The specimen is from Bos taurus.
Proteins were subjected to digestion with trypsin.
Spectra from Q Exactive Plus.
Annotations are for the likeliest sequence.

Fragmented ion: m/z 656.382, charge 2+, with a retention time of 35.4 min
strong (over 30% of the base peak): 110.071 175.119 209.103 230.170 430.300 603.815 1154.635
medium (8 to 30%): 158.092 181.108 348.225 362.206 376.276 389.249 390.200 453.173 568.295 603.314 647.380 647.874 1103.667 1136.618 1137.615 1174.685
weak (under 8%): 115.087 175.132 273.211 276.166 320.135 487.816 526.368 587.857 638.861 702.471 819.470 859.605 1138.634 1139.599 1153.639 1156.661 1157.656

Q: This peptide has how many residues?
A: Its length is 9 residues.

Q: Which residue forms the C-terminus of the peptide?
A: R, that is, arginine.

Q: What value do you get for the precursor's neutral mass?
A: 1310.749 Da, found by subtracting 1.00728 from the m/z and multiplying the difference by 2.

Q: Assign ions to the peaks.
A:
- 175.119: y1 +R
- 276.166: y2 +T
- 389.249: y3 +I
- 859.605: y5 +K[+229.1629]L
- 430.300: y5^2
- 487.816: y6^2 +D
- 1103.667: y7 +E
- 1174.685: y8 +A
- 587.857: y8^2
- 209.103: b2 +HA
- 453.173: b4 +ED
- 158.092: y1-NH3
- 1157.656: y8-NH3
- 320.135: b3-H2O
- 181.108: a2
- 647.380: precursor-H2O^2
- 647.874: precursor-NH3^2
- 110.071: imm H
- 230.170: cleaved tag

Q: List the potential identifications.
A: HAEDK[+229.1629]LITR
Estimated probability: 0.99

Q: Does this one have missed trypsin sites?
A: 1: after K5.

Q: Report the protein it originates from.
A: Alpha-1-acid glycoprotein (ORM1, Q3SZR3), residues 74 to 82 (other genes whose proteins hold it: 1).

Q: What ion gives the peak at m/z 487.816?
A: The peak at m/z 487.816 is assigned to y6^2, which represents the last 6 residues (DKLITR), charge 2+.

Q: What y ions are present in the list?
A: y1, y2, y3, y5, y6, y7 and y8.